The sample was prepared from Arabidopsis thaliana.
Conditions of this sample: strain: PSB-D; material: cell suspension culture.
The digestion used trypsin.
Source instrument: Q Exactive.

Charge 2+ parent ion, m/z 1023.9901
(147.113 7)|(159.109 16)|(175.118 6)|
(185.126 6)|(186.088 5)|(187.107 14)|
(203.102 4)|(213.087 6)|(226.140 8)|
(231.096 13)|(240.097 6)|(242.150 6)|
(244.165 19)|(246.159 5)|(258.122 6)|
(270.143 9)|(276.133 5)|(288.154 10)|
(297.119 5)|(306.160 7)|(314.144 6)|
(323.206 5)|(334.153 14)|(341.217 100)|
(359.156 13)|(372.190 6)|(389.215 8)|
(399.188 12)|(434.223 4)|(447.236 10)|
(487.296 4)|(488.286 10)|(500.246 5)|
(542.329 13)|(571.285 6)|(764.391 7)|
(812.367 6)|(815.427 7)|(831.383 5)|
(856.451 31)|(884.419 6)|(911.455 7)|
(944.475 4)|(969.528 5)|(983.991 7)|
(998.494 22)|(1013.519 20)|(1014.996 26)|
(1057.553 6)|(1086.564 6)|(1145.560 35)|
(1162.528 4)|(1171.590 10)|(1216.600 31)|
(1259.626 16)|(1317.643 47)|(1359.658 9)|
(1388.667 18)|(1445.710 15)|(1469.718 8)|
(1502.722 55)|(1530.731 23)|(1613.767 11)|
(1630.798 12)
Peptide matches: {"SVTEQGQTAFSFEFFPPK": 0.99}
Mods: none
Monoisotopic mass: 2045.9735 Da
Matched intensity: 61%
Protein match: Methylenetetrahydrofolate reductase (NADH) 1 (MTHFR1, Q9SE60)
Protein's organism: Arabidopsis thaliana
Observed mass: 2045.966 Da
Order not shown by the fragments: S1-V2, E13-F14
Peaks accounted for:
(147.113 7) y1|(159.109 16) ?|(175.118 6) ?|
(185.126 6) ?|(186.088 5) internal QG|(187.107 14) b2|
(203.102 4) internal TE-CO|(213.087 6) internal TE-H2O|(226.140 8) ?|
(231.096 13) internal TE|(240.097 6) ?|(242.150 6) ?|
(244.165 19) y2|(246.159 5) ?|(258.122 6) ?|
(270.143 9) b3-H2O|(276.133 5) ?|(288.154 10) b3|
(297.119 5) ?|(306.160 7) ?|(314.144 6) internal QGQ|
(323.206 5) y3-H2O|(334.153 14) ?|(341.217 100) y3|
(359.156 13) internal TEQ|(372.190 6) ?|(389.215 8) ?|
(399.188 12) b4-H2O|(434.223 4) ?|(447.236 10) ?|
(487.296 4) ?|(488.286 10) y4|(500.246 5) ?|
(542.329 13) ?|(571.285 6) ?|(764.391 7) y6|
(812.367 6) ?|(815.427 7) ?|(831.383 5) b8|
(856.451 31) ?|(884.419 6) b9-H2O|(911.455 7) y7|
(944.475 4) ?|(969.528 5) ?|(983.991 7) ?|
(998.494 22) y8|(1013.519 20) ?|(1014.996 26) parent-H2O++|
(1057.553 6) ?|(1086.564 6) ?|(1145.560 35) y9|
(1162.528 4) ?|(1171.590 10) ?|(1216.600 31) y10|
(1259.626 16) ?|(1317.643 47) y11|(1359.658 9) ?|
(1388.667 18) ?|(1445.710 15) y12|(1469.718 8) ?|
(1502.722 55) y13|(1530.731 23) ?|(1613.767 11) y14-NH3|
(1630.798 12) y14